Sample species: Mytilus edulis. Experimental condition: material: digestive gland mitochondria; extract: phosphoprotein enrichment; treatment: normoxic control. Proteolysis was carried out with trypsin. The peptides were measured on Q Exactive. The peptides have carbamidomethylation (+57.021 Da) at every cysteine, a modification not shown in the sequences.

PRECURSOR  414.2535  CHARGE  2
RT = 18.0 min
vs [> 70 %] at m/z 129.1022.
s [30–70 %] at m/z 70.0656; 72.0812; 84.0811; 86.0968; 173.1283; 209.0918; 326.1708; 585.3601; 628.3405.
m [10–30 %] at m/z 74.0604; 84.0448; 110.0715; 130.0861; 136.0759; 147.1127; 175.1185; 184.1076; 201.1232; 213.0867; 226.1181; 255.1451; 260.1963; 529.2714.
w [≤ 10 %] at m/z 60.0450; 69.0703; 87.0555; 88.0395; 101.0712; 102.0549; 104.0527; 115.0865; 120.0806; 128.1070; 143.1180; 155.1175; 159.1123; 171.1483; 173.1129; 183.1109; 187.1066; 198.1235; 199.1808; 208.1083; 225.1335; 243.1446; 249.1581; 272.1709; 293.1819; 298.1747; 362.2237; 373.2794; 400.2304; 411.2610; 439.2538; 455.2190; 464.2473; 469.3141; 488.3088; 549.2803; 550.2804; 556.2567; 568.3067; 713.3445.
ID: NKPDILK
Match confidence: 75%
Competing matches: none in contention
Peaks accounted for: y(1) = 147.1127, y(2) = 260.1963, y(3) = 373.2794, y(4) = 488.3088, y(5) = 585.3601, y(5)++ = 293.1819, b(2) = 243.1446, b(4) = 455.2190, b(5) = 568.3067, y(1)-H2O = 129.1022, y(1)-NH3 = 130.0861, b(2)-H2O = 225.1335, b(2)-NH3 = 226.1181, a(1) = 87.0555, internal PDI = 326.1708, internal PDIL = 439.2538, imm. P = 70.0656, imm. K-NH3 = 84.0811, imm. L/I = 86.0968, imm. D = 88.0395